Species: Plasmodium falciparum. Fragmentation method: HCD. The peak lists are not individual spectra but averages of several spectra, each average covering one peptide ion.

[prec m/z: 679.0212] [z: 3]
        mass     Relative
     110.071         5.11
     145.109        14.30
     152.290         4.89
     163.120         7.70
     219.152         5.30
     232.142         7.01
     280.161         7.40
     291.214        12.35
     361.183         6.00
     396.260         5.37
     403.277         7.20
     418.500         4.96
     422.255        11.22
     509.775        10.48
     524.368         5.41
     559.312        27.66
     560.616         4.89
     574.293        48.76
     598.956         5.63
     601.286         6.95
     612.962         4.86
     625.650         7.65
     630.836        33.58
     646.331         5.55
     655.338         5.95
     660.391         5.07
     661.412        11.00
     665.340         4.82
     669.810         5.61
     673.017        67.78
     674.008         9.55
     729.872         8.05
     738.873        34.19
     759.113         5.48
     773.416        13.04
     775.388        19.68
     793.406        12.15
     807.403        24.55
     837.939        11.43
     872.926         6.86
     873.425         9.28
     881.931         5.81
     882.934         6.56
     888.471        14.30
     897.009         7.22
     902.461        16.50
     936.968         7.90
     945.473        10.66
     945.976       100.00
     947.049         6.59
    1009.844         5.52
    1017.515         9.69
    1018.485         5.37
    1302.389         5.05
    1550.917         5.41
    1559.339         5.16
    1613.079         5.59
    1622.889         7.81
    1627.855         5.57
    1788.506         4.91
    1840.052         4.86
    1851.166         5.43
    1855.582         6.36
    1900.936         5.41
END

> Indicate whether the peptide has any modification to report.
Yes. On the peptide: an iTRAQ 4-plex tag on the N-terminus, an iTRAQ 4-plex tag on K5 and an iTRAQ 4-plex tag on K13.

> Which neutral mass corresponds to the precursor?
First m/z − 1.00728, then × 3: 2034.042 Da.

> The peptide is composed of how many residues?
The peptide is 13 residues long.

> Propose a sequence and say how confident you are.
* [iTRAQ4plex]-SEEQK[iTRAQ4plex]QEISEHMK[iTRAQ4plex] [0.99]

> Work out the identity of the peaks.
110.071 H immonium | 145.109 whole tag | 232.142 b1 | 280.161 y3²⁺ | 291.214 y1 | 361.183 b2 | 422.255 y2 | 509.775 b6²⁺ | 559.312 y3 | 574.293 b7²⁺ | 630.836 b8²⁺ | 673.017 precursor-H2O³⁺ | 729.872 b10-H2O²⁺ | 738.873 b10²⁺ | 773.416 y10²⁺ | 775.388 y5 | 807.403 b11²⁺ | 837.939 y11²⁺ | 872.926 b12²⁺ | 873.425 b12²⁺ M+1 | 888.471 y6 | 902.461 y12²⁺ | 1017.515 y7

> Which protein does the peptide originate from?
CX3CL1-binding protein 1 (CBP1, Q8I2D9), residues 84 to 96.